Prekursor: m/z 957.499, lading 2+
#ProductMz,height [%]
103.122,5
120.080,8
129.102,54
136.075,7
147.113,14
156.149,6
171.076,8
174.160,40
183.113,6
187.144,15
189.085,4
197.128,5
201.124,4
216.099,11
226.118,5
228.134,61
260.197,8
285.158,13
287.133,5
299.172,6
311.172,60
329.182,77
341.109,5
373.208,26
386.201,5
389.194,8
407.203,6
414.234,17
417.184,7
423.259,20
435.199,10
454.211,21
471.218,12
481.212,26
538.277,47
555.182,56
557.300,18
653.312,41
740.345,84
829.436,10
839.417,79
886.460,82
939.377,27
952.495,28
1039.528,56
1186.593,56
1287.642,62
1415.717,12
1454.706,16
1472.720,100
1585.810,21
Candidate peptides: {"LNTIGQTFSIVSN(deam)DYLK": "near certain"}
Modifications: deamidation on N13 | Formula: C86H136N20O29 | Theoretical neutral mass: 1912.9782 Da | Intensity explained: 65% | Cleavages seen: 14 of 16 | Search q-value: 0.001 | Protein: Cell wall mannoprotein PST1 (PST1, Q12355) | Residues: 246-262 | Measured neutral mass: 1912.983 Da | Residues the ladder does not order: L1-N2, N13-D14
Fragment matches: {"F immonium": 120.08, "y1-H2O": 129.10, "Y immonium": 136.08, "y1": 147.11, "internal SI-H2O": 183.11, "internal SI": 201.12, "internal NT": 216.10, "b2": 228.13, "y2": 260.20, "internal GQT": 287.13, "internal IGQ": 299.17, "b3-H2O": 311.17, "b3": 329.18, "internal NTIG": 386.20, "y3": 423.26, "y5": 653.31, "y6": 740.35, "y7": 839.42, "y8": 952.50, "y9": 1039.53, "y10": 1186.59, "y11": 1287.64, "y12": 1415.72, "y13-H2O": 1454.71, "y13": 1472.72, "y14": 1585.81}

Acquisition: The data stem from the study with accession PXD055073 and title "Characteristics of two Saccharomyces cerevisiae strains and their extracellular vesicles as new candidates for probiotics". The sample was obtained from Saccharomyces cerevisiae. Conditions of this sample: material: extracellular vesicles. Protease: trypsin. Note that the instrument was Q Exactive.